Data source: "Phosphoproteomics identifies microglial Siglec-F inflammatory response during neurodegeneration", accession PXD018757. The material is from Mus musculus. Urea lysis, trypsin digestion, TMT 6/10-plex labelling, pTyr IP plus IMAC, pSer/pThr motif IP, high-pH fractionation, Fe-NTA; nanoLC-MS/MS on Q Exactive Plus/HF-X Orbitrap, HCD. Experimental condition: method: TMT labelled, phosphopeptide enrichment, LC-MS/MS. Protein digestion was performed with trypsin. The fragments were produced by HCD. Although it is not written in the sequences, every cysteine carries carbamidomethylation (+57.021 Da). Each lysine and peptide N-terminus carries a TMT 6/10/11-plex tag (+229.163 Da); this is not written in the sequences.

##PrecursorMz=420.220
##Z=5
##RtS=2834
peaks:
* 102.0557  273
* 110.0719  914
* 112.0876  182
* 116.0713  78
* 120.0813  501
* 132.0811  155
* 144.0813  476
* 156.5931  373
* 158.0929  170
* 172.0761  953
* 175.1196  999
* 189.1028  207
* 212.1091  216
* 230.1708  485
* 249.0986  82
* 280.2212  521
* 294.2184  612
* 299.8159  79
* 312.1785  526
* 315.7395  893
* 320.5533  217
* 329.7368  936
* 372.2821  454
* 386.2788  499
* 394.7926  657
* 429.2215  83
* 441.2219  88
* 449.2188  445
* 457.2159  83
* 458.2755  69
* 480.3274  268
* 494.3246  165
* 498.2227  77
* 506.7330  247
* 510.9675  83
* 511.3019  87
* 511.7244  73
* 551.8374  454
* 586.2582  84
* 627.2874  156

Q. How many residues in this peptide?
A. Its length is 13 residues.

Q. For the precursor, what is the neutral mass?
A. 2096.064 Da [(m/z − 1.00728) × 5].

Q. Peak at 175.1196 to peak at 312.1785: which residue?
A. Here the gap is 137.0589, a match for histidine (H) with its residue mass of 137.0589.

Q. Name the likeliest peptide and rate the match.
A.
1. KALS[Phospho]FDNRGEEHR, 99%

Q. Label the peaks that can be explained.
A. immonium E at 102.0557, immonium H at 110.0719, immonium R-NH3 at 112.0876, immonium F at 120.0813, y2^2 at 156.5931, y1-NH3 at 158.0929, y1 at 175.1196, y3-H2O^2 at 212.1091, whole tag at 230.1708, b1^2 at 294.2184, y7^3 at 299.8159, y2 at 312.1785, b2^2 at 329.7368, b3^2 at 386.2788, y3 at 441.2219, y7^2 at 449.2188, NRGE internal at 457.2159, b5-H3PO4^2 at 494.3246, y8-NH3^2 at 498.2227, y8^2 at 506.7330, b6-H3PO4^2 at 551.8374, y5 at 627.2874

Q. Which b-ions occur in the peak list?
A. b1, b2 and b3.

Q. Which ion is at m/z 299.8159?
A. m/z 299.8159: y7^3, the last 7 residues (NRGEEHR), charge 3+.

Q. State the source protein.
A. Protein kinase C epsilon type (Prkce, P16054), residues 365 to 377.

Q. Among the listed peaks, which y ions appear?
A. y1, y2, y3, y5, y7 and y8.